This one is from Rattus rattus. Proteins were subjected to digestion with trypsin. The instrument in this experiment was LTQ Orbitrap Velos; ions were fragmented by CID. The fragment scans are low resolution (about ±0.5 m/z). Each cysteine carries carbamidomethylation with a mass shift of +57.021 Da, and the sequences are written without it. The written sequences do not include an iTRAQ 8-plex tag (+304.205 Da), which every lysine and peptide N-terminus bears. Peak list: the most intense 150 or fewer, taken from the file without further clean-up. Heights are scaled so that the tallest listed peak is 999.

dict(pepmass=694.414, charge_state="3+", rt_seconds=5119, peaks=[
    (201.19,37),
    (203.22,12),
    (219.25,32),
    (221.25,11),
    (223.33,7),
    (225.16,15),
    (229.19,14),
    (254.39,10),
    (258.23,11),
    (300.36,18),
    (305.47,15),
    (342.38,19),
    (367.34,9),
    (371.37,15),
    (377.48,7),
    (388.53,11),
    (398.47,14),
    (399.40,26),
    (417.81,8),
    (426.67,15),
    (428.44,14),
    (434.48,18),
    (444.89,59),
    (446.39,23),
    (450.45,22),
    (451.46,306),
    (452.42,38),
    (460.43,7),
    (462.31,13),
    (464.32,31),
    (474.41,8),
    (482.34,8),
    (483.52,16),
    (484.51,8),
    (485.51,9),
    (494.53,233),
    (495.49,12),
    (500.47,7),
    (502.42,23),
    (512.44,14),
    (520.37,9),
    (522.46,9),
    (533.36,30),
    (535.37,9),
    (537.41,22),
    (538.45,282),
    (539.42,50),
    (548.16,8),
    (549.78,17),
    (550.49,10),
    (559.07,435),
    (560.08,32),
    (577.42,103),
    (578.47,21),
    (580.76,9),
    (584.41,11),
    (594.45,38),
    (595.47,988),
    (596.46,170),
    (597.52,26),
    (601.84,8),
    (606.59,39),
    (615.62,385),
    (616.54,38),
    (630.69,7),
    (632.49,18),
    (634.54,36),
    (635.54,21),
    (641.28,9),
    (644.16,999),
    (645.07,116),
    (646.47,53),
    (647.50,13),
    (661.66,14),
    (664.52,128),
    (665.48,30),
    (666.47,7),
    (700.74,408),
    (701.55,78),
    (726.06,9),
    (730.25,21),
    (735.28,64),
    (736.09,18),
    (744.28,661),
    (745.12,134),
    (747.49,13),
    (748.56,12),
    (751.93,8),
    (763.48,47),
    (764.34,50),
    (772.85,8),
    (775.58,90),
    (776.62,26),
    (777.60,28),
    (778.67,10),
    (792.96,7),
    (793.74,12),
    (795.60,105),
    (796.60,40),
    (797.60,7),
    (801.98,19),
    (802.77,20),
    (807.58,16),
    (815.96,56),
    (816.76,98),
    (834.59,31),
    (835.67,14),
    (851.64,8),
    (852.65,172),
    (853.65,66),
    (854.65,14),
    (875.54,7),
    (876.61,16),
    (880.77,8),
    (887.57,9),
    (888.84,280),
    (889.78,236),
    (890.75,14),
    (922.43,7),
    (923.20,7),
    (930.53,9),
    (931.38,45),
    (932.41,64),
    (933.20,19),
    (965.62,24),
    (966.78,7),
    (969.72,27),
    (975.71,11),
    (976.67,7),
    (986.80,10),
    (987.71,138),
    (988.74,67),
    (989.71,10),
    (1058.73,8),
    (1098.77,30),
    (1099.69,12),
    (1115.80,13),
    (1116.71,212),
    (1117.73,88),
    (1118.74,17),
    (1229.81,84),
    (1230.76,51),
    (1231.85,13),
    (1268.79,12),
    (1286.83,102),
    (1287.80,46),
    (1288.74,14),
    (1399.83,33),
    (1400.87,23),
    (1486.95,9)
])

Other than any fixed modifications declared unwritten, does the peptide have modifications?
Modifications to report: none.

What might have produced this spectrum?
- EVLEIVELGISGSK (prob. 99%)

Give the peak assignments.
451.46 y1
452.42 y1 M+1
494.53 b6++
533.36 b2
538.45 y2
539.42 y2 M+1
559.07 b7++
577.42 y3-H2O
595.47 y3
596.46 y3 M+1
606.59 b8-H2O++
615.62 b8++
644.16 b9++
646.47 b3
647.50 b3 M+1
664.52 y4-H2O
700.74 b10++
744.28 b11++
775.58 b4
776.62 b4 M+1
777.60 y5-H2O
778.67 y5-H2O M+1
795.60 y5
796.60 y5 M+1
834.59 y6-H2O
835.67 y6-H2O M+1
852.65 y6
853.65 y6 M+1
965.62 y7
966.78 y7 M+1
969.72 b6-H2O
987.71 b6
988.74 b6 M+1
1098.77 b7-H2O
1099.69 b7-H2O M+1
1116.71 b7
1117.73 b7 M+1
1229.81 b8
1230.76 b8 M+1
1286.83 b9
1287.80 b9 M+1
1399.83 b10
1400.87 b10 M+1

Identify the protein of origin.
Ral GTPase-activating protein subunit beta (Ralgapb, P86410, Rattus norvegicus), residues 848 to 861 (other genes whose proteins hold it: 1).